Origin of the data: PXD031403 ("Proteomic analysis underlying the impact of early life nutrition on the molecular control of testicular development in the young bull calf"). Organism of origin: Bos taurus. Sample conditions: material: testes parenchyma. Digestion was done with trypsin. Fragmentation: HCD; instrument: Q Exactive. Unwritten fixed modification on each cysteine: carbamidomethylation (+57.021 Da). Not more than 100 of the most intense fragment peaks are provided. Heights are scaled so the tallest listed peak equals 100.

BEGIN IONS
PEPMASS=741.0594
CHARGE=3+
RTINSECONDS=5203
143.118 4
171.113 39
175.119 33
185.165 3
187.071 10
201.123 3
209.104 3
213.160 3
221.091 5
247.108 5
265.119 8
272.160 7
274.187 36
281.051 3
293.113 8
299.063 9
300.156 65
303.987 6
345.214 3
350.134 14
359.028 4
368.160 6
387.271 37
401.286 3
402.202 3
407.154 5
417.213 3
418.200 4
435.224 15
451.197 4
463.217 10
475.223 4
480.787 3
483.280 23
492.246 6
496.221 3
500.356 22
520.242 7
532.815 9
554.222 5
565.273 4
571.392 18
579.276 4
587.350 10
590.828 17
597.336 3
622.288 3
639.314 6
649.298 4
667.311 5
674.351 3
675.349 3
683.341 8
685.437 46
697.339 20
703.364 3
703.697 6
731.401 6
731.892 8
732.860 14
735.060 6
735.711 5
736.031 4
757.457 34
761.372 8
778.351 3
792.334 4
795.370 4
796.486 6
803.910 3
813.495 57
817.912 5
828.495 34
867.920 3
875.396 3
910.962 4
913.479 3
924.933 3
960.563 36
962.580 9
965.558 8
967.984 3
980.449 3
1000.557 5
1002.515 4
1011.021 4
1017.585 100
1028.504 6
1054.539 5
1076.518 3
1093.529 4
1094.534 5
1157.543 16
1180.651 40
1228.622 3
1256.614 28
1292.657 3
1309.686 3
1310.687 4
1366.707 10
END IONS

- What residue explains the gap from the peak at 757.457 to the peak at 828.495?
  Observed difference: 71.038. Matching residue: alanine (A). Residue mass: 71.037.

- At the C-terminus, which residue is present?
  Arginine, i.e. R.

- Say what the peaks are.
  y1 +R	175.119
y3 +LL	401.286
y5 +GE	587.350
y7 +GL	757.457
y8 +A	828.495
y9 +H	965.558
y9 2+	483.280
y10 2+ +V	532.815
y11 2+ +E	597.336
y18 2+	1011.021
y18 3+	674.351
y19 2+ +S	1054.539
b2 +LS	201.123
b3 +A	272.160
b8	913.479
b9 +D	1028.504
b10 +E	1157.543
b10 2+	579.276
b11 +V	1256.614
b12 2+ +H	697.339
b13 2+ +A	732.860
b14 2+ +G	761.372
b15 2+ +L	817.912
y13-H2O 2+	703.364
y18-NH3 2+	1002.515
a11	1228.622
prec-H2O 3+	735.060
LGE internal	300.156

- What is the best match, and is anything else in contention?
  LSAEQLRDDEVHAGLGELLR - 99%